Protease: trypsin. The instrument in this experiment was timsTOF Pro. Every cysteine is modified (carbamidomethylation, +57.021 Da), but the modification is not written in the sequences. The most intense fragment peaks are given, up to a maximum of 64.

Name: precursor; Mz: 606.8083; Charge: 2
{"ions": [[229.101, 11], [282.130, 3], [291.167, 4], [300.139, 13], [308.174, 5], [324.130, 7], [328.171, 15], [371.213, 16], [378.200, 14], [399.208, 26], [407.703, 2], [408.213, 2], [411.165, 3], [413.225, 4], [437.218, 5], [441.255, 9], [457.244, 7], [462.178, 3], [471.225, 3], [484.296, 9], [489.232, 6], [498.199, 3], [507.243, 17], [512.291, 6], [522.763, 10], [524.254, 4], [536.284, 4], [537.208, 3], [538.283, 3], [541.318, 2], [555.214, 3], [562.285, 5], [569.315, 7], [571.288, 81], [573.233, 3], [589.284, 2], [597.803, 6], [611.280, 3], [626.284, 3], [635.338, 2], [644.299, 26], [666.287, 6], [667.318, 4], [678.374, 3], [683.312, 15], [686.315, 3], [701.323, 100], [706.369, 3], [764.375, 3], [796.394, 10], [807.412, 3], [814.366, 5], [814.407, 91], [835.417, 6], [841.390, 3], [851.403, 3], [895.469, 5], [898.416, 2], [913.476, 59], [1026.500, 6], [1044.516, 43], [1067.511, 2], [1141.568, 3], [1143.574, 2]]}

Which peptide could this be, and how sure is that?
1. APMVLGHESSGK - 0.99

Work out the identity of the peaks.
internal PM = 229.101, b3-H2O = 282.130, y3 = 291.167, b3 = 300.139, internal LGH = 308.174, internal GHE = 324.130, internal PMV = 328.171, a4 = 371.213, y4 = 378.200, b4 = 399.208, y8(2+) = 407.703, internal GHES = 411.165, internal LGHE = 437.218, internal PMVL = 441.255, y9(2+) = 457.244, a5 = 484.296, y5-H2O = 489.232, y5 = 507.243, b5 = 512.291, y10(2+) = 522.763, a6 = 541.318, y11-H2O(2+) = 562.285, b6 = 569.315, y11(2+) = 571.288, parent-H2O(2+) = 597.803, y6-H2O = 626.284, internal PMVLGH = 635.338, y6 = 644.299, a7 = 678.374, y7-H2O = 683.312, y7 = 701.323, b7 = 706.369, y8-H2O = 796.394, y8 = 814.407, b8 = 835.417, y9-H2O = 895.469, y9 = 913.476, y10-H2O = 1026.500, y10 = 1044.516, y11 = 1141.568

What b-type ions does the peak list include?
b3, b4, b5, b6, b7 and b8.

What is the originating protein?
Sorbitol dehydrogenase (EDS130_LOCUS11311, A0A814BUL5, Adineta ricciae), residues 63 to 74; the same sequence is also encoded elsewhere (other genes: 6).